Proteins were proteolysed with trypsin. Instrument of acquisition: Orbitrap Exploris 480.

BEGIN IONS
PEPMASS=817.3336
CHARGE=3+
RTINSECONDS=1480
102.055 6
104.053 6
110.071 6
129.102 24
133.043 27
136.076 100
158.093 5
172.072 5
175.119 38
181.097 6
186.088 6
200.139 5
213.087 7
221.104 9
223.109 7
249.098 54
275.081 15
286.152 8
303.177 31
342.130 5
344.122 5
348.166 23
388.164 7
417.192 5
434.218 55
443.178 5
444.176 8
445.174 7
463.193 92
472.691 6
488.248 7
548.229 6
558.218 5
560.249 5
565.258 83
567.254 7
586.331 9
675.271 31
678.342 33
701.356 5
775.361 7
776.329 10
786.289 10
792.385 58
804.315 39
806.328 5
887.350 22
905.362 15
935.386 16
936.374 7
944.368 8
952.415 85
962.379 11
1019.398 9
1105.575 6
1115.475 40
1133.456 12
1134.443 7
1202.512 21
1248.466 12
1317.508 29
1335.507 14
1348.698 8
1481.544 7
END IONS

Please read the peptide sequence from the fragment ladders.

Neutral mass 2448.979 Da (precursor m/z 817.3336, 3+).

y series read C-terminus first; origin at water plus a proton (19.018):
y1 175.119: +156.101 = R
y2 303.177: +128.058 = Q
y3 434.218: +131.041 = M
y4 565.258: +131.040 = M
y5 678.342: +113.084 = L/I
y6 792.385: +114.043 = N
y7 952.415: +160.030 = C(+57.02)
y8 1115.475: +163.060 = Y
y9 1202.512: +87.037 = S
Intact peptide (MH+) less the final y ion: 1247.47 = a gap of unknown composition

The b-ion series, read from the N-terminus, with a start of 1.007 (one proton):
b2 249.098: +248.091 = possibly M(+15.99) + T
b3 348.166: +99.068 = V
b4 463.193: +115.027 = D
b5 560.249: +97.056 = P
b6 675.271: +115.022 = D
b7 804.315: +129.044 = E
b8 905.362: +101.047 = T
b9 962.379: +57.017 = G
b10 1019.398: +57.019 = G
b11 1133.456: +114.058 = N
b12 1248.466: +115.010 = D
b13 1335.507: +87.041 = S

Partial sequence: {248.091}VDPDETGGNDSYC[+57.0215]NLMMQR. L stands for leucine or isoleucine, which have the same mass.

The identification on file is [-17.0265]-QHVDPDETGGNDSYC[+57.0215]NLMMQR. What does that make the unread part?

248.091: [-17.0265]-QH, 248.091 by calculation
The whole peptide comes to 2448.973 Da, against 2448.979 measured.

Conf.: very strong
Assigned peaks: 102.055 [E immonium], 104.053 [M immonium], 110.071 [H immonium], 133.043 [C(cam) immonium], 136.076 [Y immonium], 158.093 [y1-17], 172.072 [int. GN], 175.119 [y1], 213.087 [int. DP], 221.104 [a2], 249.098 [b2], 275.081 [int. C[+57.0215]N], 286.152 [y2-17], 303.177 [y2], 342.130 [int. PDE], 344.122 [int. GGND], 348.166 [b3], 388.164 [int. C[+57.0215]NL], 417.192 [y3-17], 434.218 [y3], 443.178 [int. PDET], 444.176 [b8-18^2+], 463.193 [b4], 472.691 [b9-18^2+], 548.229 [y4-17], 558.218 [b11-18^2+], 560.249 [b5], 565.258 [y4], 675.271 [b6], 678.342 [y5], 775.361 [y6-17], 792.385 [y6], 804.315 [b7], 887.350 [b8-18], 905.362 [b8], 935.386 [y7-17], 944.368 [b9-18], 952.415 [y7], 962.379 [b9], 1019.398 [b10], 1115.475 [y8], 1133.456 [b11], 1202.512 [y9], 1248.466 [b12], 1317.508 [b13-18], 1335.507 [b13], 1481.544 [b14-17]